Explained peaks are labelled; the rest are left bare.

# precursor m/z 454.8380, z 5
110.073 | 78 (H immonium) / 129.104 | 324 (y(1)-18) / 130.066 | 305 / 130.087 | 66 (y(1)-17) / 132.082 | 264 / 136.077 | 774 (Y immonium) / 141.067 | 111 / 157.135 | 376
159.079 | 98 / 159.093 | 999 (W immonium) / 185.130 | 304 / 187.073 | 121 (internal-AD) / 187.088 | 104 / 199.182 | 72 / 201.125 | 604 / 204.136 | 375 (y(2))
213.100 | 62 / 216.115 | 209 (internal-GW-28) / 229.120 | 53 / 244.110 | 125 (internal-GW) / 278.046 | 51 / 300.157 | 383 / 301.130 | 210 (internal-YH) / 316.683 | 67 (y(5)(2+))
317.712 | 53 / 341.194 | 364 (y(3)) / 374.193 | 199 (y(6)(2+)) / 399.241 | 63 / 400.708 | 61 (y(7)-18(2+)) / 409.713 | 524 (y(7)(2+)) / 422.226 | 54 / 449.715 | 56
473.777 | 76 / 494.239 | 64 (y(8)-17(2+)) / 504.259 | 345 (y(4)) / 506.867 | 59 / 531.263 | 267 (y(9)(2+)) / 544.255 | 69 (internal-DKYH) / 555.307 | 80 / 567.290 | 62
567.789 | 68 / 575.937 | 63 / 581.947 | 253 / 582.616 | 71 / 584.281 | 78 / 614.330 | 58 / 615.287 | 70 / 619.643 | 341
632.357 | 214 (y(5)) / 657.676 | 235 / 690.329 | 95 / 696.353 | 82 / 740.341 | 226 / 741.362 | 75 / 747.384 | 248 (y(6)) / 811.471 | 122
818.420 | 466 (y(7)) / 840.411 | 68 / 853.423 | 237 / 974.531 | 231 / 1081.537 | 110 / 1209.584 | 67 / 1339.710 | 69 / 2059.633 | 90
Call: (ac)-VLKC(cam)LRYYAGWADKYHGK, 0.90
Molecular formula: C106H156N28O26S
Monoisotopic mass: 2269.1466 Da
Mass error: +3.1 ppm
Share of listed intensity explained: 51%
Order not fixed by the main ion series: V1-A9, G10-W11, G17-K18

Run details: Species sampled: Homo sapiens. How were the ions fragmented? By HCD.